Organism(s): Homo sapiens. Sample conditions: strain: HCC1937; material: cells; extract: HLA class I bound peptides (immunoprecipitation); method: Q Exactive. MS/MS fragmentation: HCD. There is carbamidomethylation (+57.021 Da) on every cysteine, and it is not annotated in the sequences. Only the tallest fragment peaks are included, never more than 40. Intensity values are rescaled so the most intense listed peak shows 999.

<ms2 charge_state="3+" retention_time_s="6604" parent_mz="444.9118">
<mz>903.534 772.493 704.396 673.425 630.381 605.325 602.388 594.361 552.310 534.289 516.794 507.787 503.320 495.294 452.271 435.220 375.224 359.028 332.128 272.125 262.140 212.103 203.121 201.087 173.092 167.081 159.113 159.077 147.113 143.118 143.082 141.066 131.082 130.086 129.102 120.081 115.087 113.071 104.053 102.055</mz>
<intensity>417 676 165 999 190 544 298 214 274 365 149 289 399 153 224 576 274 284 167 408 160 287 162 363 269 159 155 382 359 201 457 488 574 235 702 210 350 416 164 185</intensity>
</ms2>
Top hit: GTAAEMVAVKLDK - 99%
Elemental formula: C57H101N15O19S
Calculated mass: 1331.7119 Da
Mass error: +1.3 ppm
Intensity explained: 72%
From protein: Sec1 family domain-containing protein 1 (SCFD1, Q8WVM8)
Location: 215-227
Protein's organism: Homo sapiens
Measured neutral mass: 1331.714 Da
Order not shown by the fragments: G1-T2
Assigned peaks: 673.425 y(6), 129.102 y(1)-18, 772.493 y(7), 131.082 a(2), 141.066 b(2)-18, 143.082 internal-AA, 903.534 y(8), 272.125 internal-AAE, 503.320 y(4), 159.077 b(2), 201.087 internal-AE, 147.113 y(1), 115.087 internal-AA-28, 602.388 y(5), 507.787 y(9)-18^2, 212.103 b(3)-18, 552.310 y(10)^2, 375.224 y(3), 173.092 internal-TA, 130.086 y(1)-17, 452.271 y(8)^2, 102.055 E immonium, 332.128 internal-AEM, 104.053 M immonium, 262.140 y(2), 516.794 y(9)^2